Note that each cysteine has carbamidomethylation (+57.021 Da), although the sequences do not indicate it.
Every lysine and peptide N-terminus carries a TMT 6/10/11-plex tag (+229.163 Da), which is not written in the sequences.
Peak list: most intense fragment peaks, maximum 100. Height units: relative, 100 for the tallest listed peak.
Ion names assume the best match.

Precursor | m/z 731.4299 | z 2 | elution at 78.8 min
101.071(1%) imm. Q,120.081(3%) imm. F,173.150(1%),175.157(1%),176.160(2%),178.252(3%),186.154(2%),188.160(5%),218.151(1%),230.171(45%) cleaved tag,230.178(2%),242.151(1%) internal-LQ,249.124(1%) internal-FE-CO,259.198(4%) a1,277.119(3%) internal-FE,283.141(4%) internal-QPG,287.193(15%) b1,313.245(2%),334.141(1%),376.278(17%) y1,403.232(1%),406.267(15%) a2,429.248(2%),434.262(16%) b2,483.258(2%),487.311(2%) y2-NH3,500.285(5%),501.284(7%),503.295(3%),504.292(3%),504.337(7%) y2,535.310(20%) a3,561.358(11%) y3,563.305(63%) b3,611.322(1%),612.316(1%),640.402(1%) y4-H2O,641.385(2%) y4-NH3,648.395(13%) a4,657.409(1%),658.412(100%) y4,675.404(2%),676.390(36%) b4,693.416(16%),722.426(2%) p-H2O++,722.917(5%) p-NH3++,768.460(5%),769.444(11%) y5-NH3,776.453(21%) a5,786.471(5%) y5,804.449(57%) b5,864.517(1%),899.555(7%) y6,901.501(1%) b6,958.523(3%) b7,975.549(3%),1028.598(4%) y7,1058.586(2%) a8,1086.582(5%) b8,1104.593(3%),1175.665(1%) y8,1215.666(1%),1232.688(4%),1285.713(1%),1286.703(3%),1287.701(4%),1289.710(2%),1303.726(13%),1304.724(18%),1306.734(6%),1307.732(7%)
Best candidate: GFELQPGQK
Confidence: high, 99%
PTMs: only the fixed ones; Formula: C61[13C]8H110N14[15N]2O18; Share of listed intensity explained: 79%; Bond coverage: 8 of 8; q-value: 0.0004; Taxon: Desulfitobacterium hafniense

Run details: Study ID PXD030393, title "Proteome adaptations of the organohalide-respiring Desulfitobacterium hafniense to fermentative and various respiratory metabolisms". The sample was sourced from Desulfitobacterium hafniense DCB-2. Conditions of this sample: strain: DCB-2; material: cells; extract: OFF-Gel peptide fraction; fraction: 06. Digestion was done with trypsin. How were the spectra acquired? On Orbitrap Fusion Lumos, using HCD.